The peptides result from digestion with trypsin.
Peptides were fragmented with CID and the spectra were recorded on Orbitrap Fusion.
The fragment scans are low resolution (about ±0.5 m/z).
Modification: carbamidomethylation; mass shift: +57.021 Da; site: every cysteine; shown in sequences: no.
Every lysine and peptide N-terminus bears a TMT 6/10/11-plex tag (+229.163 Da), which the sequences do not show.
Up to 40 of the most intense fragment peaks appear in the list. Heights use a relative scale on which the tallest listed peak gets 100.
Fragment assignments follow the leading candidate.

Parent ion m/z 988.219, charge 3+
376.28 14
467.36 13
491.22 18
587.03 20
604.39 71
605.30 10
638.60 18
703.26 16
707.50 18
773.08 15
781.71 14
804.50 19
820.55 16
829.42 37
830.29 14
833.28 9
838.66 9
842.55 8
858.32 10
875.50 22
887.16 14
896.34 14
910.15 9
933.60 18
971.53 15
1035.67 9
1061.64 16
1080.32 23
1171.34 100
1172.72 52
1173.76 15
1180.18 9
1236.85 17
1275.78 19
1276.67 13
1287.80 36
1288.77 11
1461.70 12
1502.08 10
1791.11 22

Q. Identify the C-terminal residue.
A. Lysine (K).

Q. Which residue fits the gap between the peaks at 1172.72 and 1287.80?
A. Gap 115.08: aspartate (D), residue mass 115.03.

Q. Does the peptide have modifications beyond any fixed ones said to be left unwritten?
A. No, none.

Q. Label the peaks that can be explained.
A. 376.28 is y1 | 467.36 is b7++ | 491.22 is y2 | 587.03 is y9++ | 604.39 is y3 | 605.30 is y3 13C | 638.60 is b10++ | 707.50 is b5 | 773.08 is b13-H2O++ | 804.50 is y5 | 820.55 is b6 | 829.42 is b14-H2O++ | 838.66 is b14++ | 875.50 is y6 | 887.16 is b15-H2O++ | 896.34 is b15++ | 933.60 is b7 | 971.53 is y7-NH3 | 1035.67 is b18-H2O++ | 1061.64 is b8 | 1080.32 is b19++ | 1171.34 is b21-H2O++ | 1172.72 is y9 | 1173.76 is y9 13C | 1180.18 is b21++ | 1236.85 is b22++ | 1275.78 is b10 | 1276.67 is b10 13C | 1287.80 is y10 | 1288.77 is y10 13C | 1461.70 is b12

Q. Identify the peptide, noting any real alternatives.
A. FGSSVLLQDVGETLDPSLATVIDK
Posterior probability: 0.99
Other contenders: none found

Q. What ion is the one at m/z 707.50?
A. The signal at m/z 707.50 corresponds to b5, namely the first 5 residues (FGSSV), charge 1+.